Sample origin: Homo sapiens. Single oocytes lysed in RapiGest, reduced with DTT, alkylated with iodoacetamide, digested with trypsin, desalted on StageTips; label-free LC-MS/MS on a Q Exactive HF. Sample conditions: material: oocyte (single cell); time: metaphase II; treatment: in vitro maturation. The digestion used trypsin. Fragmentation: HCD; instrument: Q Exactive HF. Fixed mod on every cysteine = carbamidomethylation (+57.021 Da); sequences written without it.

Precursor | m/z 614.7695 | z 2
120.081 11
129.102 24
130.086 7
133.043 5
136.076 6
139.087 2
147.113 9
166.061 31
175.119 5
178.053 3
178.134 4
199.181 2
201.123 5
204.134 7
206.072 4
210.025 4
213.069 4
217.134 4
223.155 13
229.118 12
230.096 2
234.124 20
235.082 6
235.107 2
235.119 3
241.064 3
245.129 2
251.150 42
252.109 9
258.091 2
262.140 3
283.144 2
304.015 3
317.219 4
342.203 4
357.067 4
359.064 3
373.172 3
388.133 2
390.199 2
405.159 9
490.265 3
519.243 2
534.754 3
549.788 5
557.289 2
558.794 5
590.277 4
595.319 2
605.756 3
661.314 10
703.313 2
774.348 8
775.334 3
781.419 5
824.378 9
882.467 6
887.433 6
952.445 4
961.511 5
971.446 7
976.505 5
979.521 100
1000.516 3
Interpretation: CPFYAAEQDK (prob. 99%)
Mods: only the fixed ones | Chemical formula: C54H77N13O18S | Calculated mass: 1227.5230 Da | Bonds covered: 9 of 9 | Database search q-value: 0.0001 | Protein: Heme oxygenase 2 (HMOX2, P30519) | Position in protein: 265-274 | Order not fixed by the main ion series: none
Fragment assignments:
y1 147.113
y2 262.140
y3 390.199
y4 519.243
y5 590.277
y6 661.314
y7 824.378
y8 971.446
y9^2 534.754
b2 258.091
b3 405.159
y1-18 129.102
y1-17 130.086
y3-17 373.172
a1 133.043
a2 230.096
immonium F 120.081
immonium Y 136.076